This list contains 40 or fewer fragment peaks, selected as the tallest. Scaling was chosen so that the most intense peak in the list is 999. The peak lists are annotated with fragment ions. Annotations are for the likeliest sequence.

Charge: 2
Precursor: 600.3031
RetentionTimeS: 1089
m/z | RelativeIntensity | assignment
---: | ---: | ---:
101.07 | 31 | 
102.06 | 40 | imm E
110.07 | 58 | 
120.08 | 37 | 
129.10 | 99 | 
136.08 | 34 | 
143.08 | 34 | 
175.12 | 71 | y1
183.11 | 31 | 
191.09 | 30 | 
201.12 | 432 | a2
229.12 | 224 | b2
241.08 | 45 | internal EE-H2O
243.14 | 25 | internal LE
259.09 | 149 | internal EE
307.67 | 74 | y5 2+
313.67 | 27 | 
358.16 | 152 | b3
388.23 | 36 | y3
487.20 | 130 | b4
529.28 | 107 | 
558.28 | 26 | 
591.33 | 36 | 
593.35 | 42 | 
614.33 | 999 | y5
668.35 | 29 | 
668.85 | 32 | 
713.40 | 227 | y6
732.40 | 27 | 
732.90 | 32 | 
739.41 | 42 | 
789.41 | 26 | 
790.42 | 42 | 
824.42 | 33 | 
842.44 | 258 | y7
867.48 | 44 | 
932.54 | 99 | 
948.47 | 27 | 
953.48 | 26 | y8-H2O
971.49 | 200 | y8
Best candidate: DLEEVPENVR (99%)
Monoisotopic mass: 1198.5830 Da | Precursor mass error: +7.2 ppm | Cleavages seen: 6 of 9 | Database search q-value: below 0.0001 | Neutral mass: 1198.592 Da

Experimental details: The material is from Acididesulfobacillus acetoxydans. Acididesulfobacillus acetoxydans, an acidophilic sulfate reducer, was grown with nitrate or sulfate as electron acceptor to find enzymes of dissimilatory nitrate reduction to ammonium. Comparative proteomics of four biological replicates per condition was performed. Experimental condition: strain: DSM 29876; material: cells; medium: anoxic basal medium with glycerol and yeast extract; time: mid-exponential phase; treatment: nitrate as electron acceptor (20 mM nitrate). Protease used: trypsin. MS instrument: Orbitrap Exploris 480 | fragmentation: HCD.